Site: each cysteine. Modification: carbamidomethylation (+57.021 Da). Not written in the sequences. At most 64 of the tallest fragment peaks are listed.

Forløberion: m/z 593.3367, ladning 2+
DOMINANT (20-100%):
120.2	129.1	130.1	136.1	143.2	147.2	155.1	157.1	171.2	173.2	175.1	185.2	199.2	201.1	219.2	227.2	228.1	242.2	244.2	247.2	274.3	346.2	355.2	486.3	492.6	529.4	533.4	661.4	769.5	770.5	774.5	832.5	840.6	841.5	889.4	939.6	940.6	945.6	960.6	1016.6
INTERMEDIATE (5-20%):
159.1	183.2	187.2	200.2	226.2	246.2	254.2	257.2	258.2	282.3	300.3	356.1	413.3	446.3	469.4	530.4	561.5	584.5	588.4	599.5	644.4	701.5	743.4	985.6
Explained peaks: y1 +K at 147.2 | y2 +P at 244.2 | y4 +NQ at 486.3 | y5 +L at 599.5 | y5²⁺ at 300.3 | y7 +GL at 769.5 | y8 +A at 840.6 | y9 +V at 939.6 | b2 +M[+15.9949]V at 247.2 | b3 +V at 346.2 | y1-H2O at 129.1 | y2-H2O at 226.2 | y2-NH3 at 227.2 | a1 at 120.2 | a2 at 219.2 | a5 at 446.3 | prec-H2O²⁺ at 584.5 | y7 iso1 at 770.5 | y8 iso1 at 841.5 | y9 iso1 at 940.6
Proposed sequence: M[+15.9949]VVAGLLNQPK, very strong, 99%
Elemental formula: C52H92N14O15S; Cleavages seen: 7 of 10; Precursor neutral mass: 1184.659 Da

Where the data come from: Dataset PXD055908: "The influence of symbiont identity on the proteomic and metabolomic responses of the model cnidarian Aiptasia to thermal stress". Taxonomy: Exaiptasia diaphana. Experimental condition: material: host tissue fraction (symbionts removed). enzyme=trypsin. Run on Orbitrap Fusion Lumos, fragmented with HCD. Fragment tolerance: 0.5 m/z.